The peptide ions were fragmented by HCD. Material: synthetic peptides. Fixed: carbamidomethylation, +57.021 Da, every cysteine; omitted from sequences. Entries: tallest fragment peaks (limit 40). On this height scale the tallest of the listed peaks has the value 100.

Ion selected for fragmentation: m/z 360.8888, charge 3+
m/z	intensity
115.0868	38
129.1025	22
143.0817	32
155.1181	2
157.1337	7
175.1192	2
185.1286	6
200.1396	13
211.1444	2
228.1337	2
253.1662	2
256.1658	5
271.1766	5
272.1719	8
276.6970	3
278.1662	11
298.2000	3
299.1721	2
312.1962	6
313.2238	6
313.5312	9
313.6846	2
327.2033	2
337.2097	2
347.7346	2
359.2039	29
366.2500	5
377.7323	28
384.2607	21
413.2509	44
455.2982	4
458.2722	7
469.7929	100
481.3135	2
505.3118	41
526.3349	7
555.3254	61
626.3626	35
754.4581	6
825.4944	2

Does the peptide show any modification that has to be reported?
No reportable modification.

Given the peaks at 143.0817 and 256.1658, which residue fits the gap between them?
The gap is 113.0841, which matches leucine or isoleucine (L/I), residue mass 113.0841.

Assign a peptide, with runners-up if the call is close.
1. AALAKAPVSPR (confidence 99%)

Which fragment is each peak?
115.0868,a2
143.0817,b2
157.1337,int AL-CO
175.1192,y1
185.1286,int AL
200.1396,int AK
256.1658,b3
271.1766,int AKA
272.1719,y2
278.1662,y5 2+
312.1962,b7 2+
313.2238,int LAK
313.5312,y9 3+
313.6846,y6 2+
327.2033,b4
337.2097,y10 3+
359.2039,y3
377.7323,y7 2+
384.2607,int ALAK
413.2509,y8 2+
455.2982,b5
458.2722,y4
469.7929,y9 2+
505.3118,y10 2+
526.3349,b6
555.3254,y5
626.3626,y6
754.4581,y7
825.4944,y8